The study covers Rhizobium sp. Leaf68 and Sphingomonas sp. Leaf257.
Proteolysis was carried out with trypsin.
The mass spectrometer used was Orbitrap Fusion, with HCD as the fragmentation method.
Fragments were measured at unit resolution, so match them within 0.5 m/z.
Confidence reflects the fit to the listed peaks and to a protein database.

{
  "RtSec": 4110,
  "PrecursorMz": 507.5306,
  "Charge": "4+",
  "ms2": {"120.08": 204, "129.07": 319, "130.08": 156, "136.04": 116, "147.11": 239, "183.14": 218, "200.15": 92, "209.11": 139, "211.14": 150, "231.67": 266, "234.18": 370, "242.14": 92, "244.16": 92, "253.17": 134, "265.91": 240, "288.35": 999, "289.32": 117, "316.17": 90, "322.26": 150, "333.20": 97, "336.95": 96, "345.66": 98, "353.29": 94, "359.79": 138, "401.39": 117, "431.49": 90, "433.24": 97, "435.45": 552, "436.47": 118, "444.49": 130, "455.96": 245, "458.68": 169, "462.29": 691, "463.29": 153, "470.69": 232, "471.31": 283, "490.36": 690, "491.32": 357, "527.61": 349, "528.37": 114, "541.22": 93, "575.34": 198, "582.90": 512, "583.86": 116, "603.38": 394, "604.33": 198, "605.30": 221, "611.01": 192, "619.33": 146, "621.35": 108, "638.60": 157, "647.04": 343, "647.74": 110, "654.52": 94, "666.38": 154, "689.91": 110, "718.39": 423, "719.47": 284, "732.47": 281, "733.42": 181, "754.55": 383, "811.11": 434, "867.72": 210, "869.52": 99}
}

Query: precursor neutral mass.
In daltons, 2026.093, from (m/z − 1.00728) × 4.

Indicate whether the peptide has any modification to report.
Modifications to report: none.

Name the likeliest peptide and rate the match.
* LRGYLDQQLAHLQSAVSK [high]

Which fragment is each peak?
147.11 is y1, 234.18 is y2, 333.20 is y3, 491.32 is y5, 619.33 is y6, 732.47 is y7, 869.52 is y8, 435.45 is y8^2, 527.61 is y10^2, 490.36 is b4, 603.38 is b5, 718.39 is b6, 359.79 is b6^2, 129.07 is y1-H2O, 253.17 is b2-NH3, 136.04 is imm(Y), 604.33 is b5+i